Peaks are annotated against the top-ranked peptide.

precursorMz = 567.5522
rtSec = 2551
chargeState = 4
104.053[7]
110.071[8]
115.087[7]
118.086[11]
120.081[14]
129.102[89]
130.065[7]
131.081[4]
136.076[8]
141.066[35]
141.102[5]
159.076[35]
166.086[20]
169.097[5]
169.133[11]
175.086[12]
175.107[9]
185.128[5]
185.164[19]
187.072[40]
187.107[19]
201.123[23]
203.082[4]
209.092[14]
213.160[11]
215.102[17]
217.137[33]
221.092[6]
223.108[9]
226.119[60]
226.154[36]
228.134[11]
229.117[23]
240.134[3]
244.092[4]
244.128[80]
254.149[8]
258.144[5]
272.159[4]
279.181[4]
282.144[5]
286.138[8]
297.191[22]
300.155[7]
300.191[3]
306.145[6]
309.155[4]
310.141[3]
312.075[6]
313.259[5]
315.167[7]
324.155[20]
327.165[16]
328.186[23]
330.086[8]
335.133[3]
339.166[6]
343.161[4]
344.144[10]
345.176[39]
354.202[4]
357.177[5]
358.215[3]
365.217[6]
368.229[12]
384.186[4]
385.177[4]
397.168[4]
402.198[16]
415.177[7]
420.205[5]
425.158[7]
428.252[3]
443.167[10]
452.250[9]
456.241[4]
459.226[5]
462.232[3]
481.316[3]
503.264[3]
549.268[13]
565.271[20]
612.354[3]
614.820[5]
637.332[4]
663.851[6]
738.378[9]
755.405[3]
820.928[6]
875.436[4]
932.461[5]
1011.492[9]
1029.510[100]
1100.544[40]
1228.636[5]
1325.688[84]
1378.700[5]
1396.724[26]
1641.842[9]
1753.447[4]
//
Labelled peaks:
| m/z | ion |
|---|---|
| 1029.510 | y9+ |
| 1325.688 | y12+ |
| 226.119 | internal APG |
| 187.072 | b2+ |
| 1100.544 | y10+ |
| 159.076 | a2+ |
| 1396.724 | y13+ |
| 328.186 | internal LDV |
| 297.191 | internal APK |
| 166.086 | y1+ |
| 120.081 | imm F |
| 368.229 | internal APKA |
| 344.144 | internal DLD |
| 1011.492 | y9-H2O+ |
| 738.378 | y6+ |
| 110.071 | imm H |
| 415.177 | b4+ |
| 104.053 | imm M |
| 300.155 | b3+ |
| 820.928 | y15++ |
| 1228.636 | y11+ |
| 282.144 | b3-H2O+ |
| 1378.700 | y13-H2O+ |
| 614.820 | y11++ |
| 459.226 | internal DVIM |
| 932.461 | y8+ |
| 397.168 | b4-H2O+ |
| 637.332 | y5+ |
| 272.159 | a3+ |
| 875.436 | y7+ |
| 755.405 | y14++ |
| 358.215 | internal IMI |
Sequences that fit: {"ADLDVIMIAPKAPGHTVRSEF": "firm, 99%"}
PTMs: none; Elemental formula: C101H163N27O30S; Theoretical neutral mass: 2266.1780 Da; Mass error: +0.8 ppm; Bond coverage: 15 of 20; Protein: Ketol-acid reductoisomerase (NADP(+)) (ilvC, Q9HVA2); Specificity: one end was not made by the enzyme

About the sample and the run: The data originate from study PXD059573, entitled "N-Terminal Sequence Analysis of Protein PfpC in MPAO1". Sampled organism(s): Pseudomonas aeruginosa PAO1. Digestion: chymotrypsin. Note that the instrument was Q Exactive HF.